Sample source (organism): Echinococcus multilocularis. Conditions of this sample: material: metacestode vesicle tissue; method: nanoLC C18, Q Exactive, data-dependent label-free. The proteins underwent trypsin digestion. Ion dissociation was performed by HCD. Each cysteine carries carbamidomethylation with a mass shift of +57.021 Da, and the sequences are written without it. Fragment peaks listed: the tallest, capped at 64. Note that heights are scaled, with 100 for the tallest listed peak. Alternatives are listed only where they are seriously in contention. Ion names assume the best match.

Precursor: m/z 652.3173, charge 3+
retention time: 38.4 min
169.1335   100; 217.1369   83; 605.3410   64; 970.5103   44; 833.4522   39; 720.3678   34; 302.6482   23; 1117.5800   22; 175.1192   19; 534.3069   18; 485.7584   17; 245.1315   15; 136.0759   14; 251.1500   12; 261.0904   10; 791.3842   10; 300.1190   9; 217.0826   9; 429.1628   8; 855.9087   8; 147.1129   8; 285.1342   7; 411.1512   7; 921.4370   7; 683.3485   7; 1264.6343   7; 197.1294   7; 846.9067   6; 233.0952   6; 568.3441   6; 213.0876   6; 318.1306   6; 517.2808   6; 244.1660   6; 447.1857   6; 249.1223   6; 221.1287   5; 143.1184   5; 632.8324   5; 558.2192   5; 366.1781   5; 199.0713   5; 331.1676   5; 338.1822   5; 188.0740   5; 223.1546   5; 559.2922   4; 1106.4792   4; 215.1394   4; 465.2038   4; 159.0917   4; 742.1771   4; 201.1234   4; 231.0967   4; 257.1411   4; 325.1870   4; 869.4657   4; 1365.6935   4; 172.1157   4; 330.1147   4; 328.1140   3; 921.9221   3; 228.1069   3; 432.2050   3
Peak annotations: 175.12: y1 +R; 338.18: y2 +Y; 534.31: y4 +PV; 605.34: y5 +A; 720.37: y6 +D; 833.45: y7 +L; 970.51: y8 +H; 485.76: y8^2+; 1117.58: y9 +F; 559.29: y9^2+; 632.83: y10^2+ +F; 1365.69: y11 +T; 683.35: y11^2+; 791.38: y13^2+ +SE; 855.91: y14^2+ +E; 921.44: y15^2+ +M; 245.13: b2 +IM; 517.28: y4-NH3; 846.91: y14-H2O^2+; 217.14: a2; 169.13: int(PV-CO); 197.13: int(PV); 199.07: int(ES-H2O); 213.09: int(ET-H2O); 217.08: int(ES); 221.13: int(TF-CO); 223.15: int(HL-CO); 231.10: int(ET); 233.10: int(ME-CO); 249.12: int(TF); 251.15: int(HL); 257.14: int(FH-CO); 261.09: int(ME); 285.13: int(FH); 300.12: int(SET-H2O); 318.13: int(SET); 366.18: int(HLD); 432.21: int(FFH); 136.08: Imm-Y
Plausible peptides:
1. IMESETFFHLDAPVYR (near certain, 99%)
Formula: C90H131N21O26S; Monoisotopic mass: 1953.9295 Da; Cleavages seen: 13 of 15; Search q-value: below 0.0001; Species: Echinococcus multilocularis; Measured neutral mass: 1953.930 Da; Order taken from the database: S4-E5, P13-V14